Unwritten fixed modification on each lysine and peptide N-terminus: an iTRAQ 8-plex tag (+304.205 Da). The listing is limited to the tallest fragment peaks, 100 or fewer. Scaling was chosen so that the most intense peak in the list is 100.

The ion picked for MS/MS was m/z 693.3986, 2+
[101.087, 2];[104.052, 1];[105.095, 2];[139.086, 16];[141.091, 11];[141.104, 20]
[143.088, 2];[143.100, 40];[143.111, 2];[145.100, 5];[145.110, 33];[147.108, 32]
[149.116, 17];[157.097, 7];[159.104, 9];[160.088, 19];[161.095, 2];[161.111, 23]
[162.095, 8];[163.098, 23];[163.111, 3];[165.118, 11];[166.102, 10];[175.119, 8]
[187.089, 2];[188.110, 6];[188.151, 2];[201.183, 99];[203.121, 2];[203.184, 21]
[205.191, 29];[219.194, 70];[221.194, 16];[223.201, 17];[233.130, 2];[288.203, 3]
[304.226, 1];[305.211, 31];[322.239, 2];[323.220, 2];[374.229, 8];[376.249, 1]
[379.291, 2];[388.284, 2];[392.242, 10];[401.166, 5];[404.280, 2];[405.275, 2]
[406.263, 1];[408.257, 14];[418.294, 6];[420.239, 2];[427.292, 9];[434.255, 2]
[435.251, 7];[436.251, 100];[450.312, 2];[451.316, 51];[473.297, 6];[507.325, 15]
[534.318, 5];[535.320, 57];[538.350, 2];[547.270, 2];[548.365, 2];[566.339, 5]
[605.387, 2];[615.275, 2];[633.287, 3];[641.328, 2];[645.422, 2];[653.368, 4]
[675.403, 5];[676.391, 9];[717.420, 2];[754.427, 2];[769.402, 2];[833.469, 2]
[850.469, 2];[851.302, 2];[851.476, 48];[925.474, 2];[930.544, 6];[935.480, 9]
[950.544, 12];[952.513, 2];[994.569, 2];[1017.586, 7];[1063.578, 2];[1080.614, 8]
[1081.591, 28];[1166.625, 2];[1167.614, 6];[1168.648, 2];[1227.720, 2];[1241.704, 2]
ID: MVPTSDK - high, 99%
Monoisotopic mass: 1384.7846 Da; Precursor mass error: -1.4 ppm; Explained intensity: 32%; Cleavages seen: 6 of 6
Assignments: b1 at 436.251; b2 at 535.320; y1 at 451.316; y5 at 851.476; intact tag at 305.211; a2 at 507.325; a1 at 408.257; y6 at 950.544; b6 at 935.480; y2 at 566.339; int. PTSD at 401.166; y3 at 653.368; y5-H2O at 833.469; y4 at 754.427; imm(M) at 104.052

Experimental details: In terms of species, the sample is from Acanthochromis polyacanthus. The study examines how elevated CO2 (short-term, long-term developmental and inter-generational exposure) affects the brain proteome of 5-week-old juvenile spiny damselfish whose parents were either behaviourally sensitive or tolerant to elevated CO2. Pools of three brains per treatment and parental phenotype were labelled with iTRAQ 8-plex, giving two experiments (two family lines) each mixing four CO2 treatments for two parental phenotypes. The sample: material: whole brain; time: juvenile, 5 weeks old; extract: protein, tryptic peptides, SCX fractionated; mixed channels: control and elevated CO2 (short-term, long-term, inter-generational) for sensitive and tolerant parental phenotypes. Proteins were cut into peptides with trypsin. Instrument = Q Exactive HF.